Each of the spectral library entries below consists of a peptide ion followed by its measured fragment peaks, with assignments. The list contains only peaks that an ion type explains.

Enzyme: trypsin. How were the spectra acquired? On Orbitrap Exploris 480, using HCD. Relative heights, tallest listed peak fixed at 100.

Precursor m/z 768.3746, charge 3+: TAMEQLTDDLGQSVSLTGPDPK
101.071 21 immonium Q
104.053 19 immonium M
129.102 14 y1-H2O
145.097 13 a2
173.092 27 b2
244.165 59 y2
332.110 11 int(TDD)
371.156 10 int(TGPD)
389.149 10 int(MEQ)
433.175 11 b4
513.266 33 y5
561.230 16 b5
614.313 39 y6
674.319 22 b6
727.401 21 y7
814.430 100 y8
913.494 25 y9
1000.531 47 y10
1005.421 31 b9
1118.511 13 b10
1185.609 11 y12
Confidence: 0.99

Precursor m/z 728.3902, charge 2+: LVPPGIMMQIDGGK
101.071 4 immonium Q
104.053 2 immonium M
129.102 9 y1-H2O
130.086 2 y1-NH3
147.112 8 y1
185.165 11 a2
204.135 2 y2
213.159 7 b2
261.155 11 y3
268.166 2 int(PGI)
376.182 2 y4
573.785 12 y11²⁺
622.311 100 y12²⁺
879.400 6 y8
1049.510 8 y10
1146.564 12 y11
Confidence: 0.99